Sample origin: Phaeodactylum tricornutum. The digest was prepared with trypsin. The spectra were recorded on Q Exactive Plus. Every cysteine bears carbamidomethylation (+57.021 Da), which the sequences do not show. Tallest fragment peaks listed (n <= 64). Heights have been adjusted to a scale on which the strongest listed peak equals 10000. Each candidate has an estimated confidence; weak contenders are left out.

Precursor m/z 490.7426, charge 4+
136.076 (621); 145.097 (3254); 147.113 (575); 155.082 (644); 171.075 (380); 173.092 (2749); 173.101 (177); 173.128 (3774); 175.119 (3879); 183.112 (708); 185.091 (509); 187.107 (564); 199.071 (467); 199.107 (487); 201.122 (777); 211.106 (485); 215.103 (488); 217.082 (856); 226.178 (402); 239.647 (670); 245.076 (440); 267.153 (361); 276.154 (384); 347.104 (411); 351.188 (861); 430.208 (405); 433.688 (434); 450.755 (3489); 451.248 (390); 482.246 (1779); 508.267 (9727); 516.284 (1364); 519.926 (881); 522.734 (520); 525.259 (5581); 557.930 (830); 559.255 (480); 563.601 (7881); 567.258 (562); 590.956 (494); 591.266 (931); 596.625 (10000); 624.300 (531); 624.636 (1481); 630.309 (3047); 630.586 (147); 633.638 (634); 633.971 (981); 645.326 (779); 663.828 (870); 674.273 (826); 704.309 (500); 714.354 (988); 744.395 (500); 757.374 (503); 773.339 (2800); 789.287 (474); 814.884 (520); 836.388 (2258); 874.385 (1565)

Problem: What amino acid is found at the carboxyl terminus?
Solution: R (arginine).

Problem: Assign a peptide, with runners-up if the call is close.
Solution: ATVDETGRDDRVEVNQR
Match probability: 99%

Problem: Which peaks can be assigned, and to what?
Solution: 145.097 [a2], 155.082 [b2-H2O], 173.092 [b2], 173.128 [internal TV-CO], 175.119 [y1], 183.112 [internal TV-H2O], 187.107 [internal VD-CO], 201.122 [internal TV], 215.103 [internal VD], 217.082 [internal DE-CO], 245.076 [internal DE], 450.755 [y7 2+], 482.246 [y12 3+], 508.267 [y8 2+], 516.284 [y4], 525.259 [y13 3+], 563.601 [y14 3+], 596.625 [y15 3+], 630.309 [y16 3+], 645.326 [y5], 663.828 [y11-NH3 2+], 714.354 [y12-NH3 2+], 744.395 [y6], 836.388 [y14-NH3 2+]